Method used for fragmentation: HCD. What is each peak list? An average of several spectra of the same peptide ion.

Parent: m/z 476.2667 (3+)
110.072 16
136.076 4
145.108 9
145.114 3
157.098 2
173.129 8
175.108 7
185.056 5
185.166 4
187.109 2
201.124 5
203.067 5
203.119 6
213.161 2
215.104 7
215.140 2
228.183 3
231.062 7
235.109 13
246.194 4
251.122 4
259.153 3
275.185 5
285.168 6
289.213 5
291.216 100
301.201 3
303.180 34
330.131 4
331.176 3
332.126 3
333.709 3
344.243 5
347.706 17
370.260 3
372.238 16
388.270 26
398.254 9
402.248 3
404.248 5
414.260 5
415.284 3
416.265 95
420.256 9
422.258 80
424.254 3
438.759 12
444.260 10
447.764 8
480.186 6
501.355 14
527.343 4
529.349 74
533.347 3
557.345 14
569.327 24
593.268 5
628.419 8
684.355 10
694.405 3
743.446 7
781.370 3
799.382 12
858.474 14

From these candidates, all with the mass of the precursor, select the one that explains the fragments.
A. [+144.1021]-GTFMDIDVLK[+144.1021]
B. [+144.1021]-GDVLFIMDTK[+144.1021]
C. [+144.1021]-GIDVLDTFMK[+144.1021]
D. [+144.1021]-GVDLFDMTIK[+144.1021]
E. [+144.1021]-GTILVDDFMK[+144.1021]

E
The counts of b and y ions that match are 2 for A, 1 for B, 5 for C, 2 for D and 12 for E.

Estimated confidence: near certain
What each peak is: 291.216 y1+ | 416.265 b3+ | 422.258 y2+ | 529.349 b4+ | 303.180 b2+ | 388.270 a3+ | 569.327 y3+ | 858.474 b7+ | 501.355 a4+ | 799.382 y5+ | 684.355 y4+ | 145.108 whole tag | 398.254 b3-H2O+ | 628.419 b5+ | 215.104 internal-VD | 743.446 b6+ | 231.062 internal-DD | 285.168 y3++ | 203.119 y2-NH3++ | 404.248 y2-H2O+ | 275.185 a2+ | 203.067 internal-DD-CO | 185.166 internal-LV-CO | 330.131 internal-VDD | 781.370 y5-H2O+ | 187.109 internal-VD-CO | 213.161 internal-LV | 215.140 internal-TI